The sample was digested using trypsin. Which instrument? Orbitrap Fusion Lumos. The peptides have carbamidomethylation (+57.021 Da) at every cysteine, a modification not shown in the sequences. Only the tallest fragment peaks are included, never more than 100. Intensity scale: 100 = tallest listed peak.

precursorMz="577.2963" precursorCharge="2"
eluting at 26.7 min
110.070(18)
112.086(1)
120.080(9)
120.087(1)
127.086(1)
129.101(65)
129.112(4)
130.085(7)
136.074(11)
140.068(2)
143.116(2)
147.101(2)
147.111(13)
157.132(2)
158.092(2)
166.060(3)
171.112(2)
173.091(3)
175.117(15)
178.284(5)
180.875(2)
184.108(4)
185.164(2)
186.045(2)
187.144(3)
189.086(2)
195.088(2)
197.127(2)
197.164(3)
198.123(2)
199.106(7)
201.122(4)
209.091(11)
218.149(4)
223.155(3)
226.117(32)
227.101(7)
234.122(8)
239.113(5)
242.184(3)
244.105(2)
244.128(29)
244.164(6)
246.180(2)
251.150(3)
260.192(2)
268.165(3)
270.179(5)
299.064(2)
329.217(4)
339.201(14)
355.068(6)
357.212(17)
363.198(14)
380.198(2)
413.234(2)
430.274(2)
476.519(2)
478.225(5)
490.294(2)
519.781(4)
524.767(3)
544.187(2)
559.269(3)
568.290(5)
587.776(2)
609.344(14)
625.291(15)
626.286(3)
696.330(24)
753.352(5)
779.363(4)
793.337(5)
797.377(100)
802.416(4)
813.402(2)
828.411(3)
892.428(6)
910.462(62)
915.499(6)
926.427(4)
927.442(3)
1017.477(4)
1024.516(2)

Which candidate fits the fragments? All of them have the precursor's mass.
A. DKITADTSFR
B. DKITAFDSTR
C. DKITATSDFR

B
Matched b and y ions: 8 for A, 10 for B and 8 for C.

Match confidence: 0.99
Peak assignments: y1 = 175.117, y3 = 363.198, y4 = 478.225, y5 = 625.291, y6 = 696.330, y7 = 797.377, y8 = 910.462, y9^2 = 519.781, b2 = 244.128, b3 = 357.212, y1-NH3 = 158.092, y7-H2O = 779.363, b2-H2O = 226.117, b2-NH3 = 227.101, b3-H2O = 339.201, a3 = 329.217, parent-H2O^2 = 568.290, internal TA = 173.091, internal ST = 189.086, internal KI = 242.184, immonium R-NH3 = 112.086, immonium F = 120.080, immonium R = 129.112